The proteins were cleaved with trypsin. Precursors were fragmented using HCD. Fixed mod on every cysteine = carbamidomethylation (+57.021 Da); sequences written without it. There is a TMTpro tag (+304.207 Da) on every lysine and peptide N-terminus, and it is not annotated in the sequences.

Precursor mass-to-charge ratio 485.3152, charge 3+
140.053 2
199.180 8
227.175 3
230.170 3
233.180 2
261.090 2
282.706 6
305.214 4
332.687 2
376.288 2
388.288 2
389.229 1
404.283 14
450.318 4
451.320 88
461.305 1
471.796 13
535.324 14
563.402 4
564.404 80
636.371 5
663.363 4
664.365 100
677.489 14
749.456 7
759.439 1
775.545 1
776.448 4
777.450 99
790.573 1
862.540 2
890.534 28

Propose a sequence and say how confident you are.
VMELLLK
Probability: 0.98

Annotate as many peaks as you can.
| m/z | ion |
|---|---|
| 199.180 | int. LL-CO |
| 227.175 | int. LL |
| 261.090 | int. ME |
| 282.706 | y2++ |
| 305.214 | cleaved tag |
| 376.288 | a1 |
| 404.283 | b1 |
| 451.320 | y1 |
| 535.324 | b2 |
| 564.404 | y2 |
| 636.371 | a3 |
| 664.365 | b3 |
| 677.489 | y3 |
| 749.456 | a4 |
| 759.439 | b4-H2O |
| 777.450 | b4 |
| 790.573 | y4 |
| 862.540 | a5 |
| 890.534 | b5 |

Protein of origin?
Ankyrin-1 (Ank1, Q02357), residues 382 to 388 (shared; other genes: 2).

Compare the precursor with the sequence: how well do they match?
theoretical_mz=485.3151; error=+0.2 ppm.

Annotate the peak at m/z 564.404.
m/z 564.404 is identified as y2, representing the last 2 residues (LK), charge 1+.

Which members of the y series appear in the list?
y1, y2, y3 and y4.